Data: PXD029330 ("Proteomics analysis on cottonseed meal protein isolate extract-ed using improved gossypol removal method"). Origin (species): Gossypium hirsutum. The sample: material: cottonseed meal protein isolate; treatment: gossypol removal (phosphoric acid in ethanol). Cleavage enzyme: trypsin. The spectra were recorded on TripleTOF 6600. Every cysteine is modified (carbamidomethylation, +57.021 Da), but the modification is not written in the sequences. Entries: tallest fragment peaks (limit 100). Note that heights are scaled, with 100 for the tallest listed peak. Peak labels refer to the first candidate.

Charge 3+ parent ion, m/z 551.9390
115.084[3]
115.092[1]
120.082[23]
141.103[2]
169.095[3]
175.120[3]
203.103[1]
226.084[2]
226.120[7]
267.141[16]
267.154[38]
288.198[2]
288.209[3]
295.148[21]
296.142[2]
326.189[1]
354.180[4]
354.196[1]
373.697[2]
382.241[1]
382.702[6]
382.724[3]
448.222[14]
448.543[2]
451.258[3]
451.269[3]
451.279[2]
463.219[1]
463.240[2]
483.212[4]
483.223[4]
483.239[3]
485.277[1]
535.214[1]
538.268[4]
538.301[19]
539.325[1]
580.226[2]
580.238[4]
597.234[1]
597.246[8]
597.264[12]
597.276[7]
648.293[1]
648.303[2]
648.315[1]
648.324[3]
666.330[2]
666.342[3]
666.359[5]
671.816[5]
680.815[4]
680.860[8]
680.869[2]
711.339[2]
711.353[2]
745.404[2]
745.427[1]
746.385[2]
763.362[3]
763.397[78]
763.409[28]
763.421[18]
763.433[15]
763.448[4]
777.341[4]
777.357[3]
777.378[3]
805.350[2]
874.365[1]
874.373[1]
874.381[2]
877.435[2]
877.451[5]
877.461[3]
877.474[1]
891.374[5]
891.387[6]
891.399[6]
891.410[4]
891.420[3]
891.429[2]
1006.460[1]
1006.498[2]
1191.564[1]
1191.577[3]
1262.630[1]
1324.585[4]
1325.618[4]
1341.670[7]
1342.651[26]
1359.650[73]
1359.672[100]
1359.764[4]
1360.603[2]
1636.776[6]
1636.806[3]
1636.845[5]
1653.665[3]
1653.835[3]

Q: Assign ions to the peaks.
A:
Imm-F: 120.082
y1: 175.120
internal PQ: 226.120
a2: 267.154
y2: 288.198
b2: 295.148
internal PAGQ: 354.180
y6-NH3^2: 373.697
y3: 451.269
b4: 463.240
internal PAGQE: 483.223
y4: 538.301
internal PAGQEN: 597.264
b6: 648.315
y5: 666.359
y12-NH3^2: 671.816
y6-H2O: 745.404
y6-NH3: 746.385
y6: 763.409
b7: 777.357
b8-NH3: 874.373
y7: 877.451
b8: 891.399
y8: 1006.498
y10: 1191.577
y11: 1262.630
y12-H2O: 1341.670
y12-NH3: 1342.651
y12: 1359.672

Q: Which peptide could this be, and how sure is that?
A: FFPAGQENPQSYLR
Probability correct: 99%

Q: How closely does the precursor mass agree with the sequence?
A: Calculation gives m/z 551.9388, hence an error of +0.3 ppm.

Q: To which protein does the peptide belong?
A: Vicilin GC72-A (P09799), residues 309 to 322 (other genes whose proteins hold it: 2).

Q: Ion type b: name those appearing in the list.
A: b2, b4, b6, b7 and b8.

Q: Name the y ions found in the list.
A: y1, y2, y3, y4, y5, y6, y7, y8, y10, y11 and y12.